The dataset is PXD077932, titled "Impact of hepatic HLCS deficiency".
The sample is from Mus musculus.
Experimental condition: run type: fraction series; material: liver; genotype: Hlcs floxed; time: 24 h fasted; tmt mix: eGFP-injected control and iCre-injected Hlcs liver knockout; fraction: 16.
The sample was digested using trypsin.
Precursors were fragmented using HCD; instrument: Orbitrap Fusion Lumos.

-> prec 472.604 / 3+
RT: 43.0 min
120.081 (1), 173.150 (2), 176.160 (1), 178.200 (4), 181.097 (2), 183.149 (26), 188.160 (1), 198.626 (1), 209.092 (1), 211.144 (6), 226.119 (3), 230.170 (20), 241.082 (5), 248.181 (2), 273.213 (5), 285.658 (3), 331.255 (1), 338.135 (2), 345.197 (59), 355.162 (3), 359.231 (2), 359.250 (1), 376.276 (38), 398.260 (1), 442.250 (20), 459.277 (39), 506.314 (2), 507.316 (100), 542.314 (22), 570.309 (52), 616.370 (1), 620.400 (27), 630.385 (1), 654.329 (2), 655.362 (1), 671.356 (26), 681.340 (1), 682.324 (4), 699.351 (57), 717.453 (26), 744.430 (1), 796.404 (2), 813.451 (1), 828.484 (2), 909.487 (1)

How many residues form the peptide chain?
Length: 8 residues.

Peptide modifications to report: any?
Yes. Modification list: a TMT 6/10/11-plex tag on the N-terminus and a TMT 6/10/11-plex tag on K8.

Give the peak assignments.
376.276 y1 | 507.316 y2 | 620.400 y3 | 717.453 y4 | 359.231 y4²⁺ | 345.197 b1 | 442.250 b2 | 570.309 b3 | 699.351 b4 | 796.404 b5 | 909.487 b6 | 359.250 y1-NH3 | 828.484 y5-H2O | 681.340 b4-H2O | 682.324 b4-NH3 | 542.314 a3 | 671.356 a4 | 183.149 int. PI-CO | 211.144 int. PI | 226.119 int. PQ | 355.162 int. PQE | 230.170 tag ion

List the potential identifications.
* [TMT6plex]-DPQEPIMK[TMT6plex]: confident

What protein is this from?
Delta-1-pyrroline-5-carboxylate dehydrogenase, mitochondrial (Aldh4a1, Q8CHT0), residues 437 to 444.

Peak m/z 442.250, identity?
m/z 442.250 is due to b2, that is, the first 2 residues (DP), charge 1+.

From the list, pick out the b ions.
b1, b2, b3, b4, b5 and b6.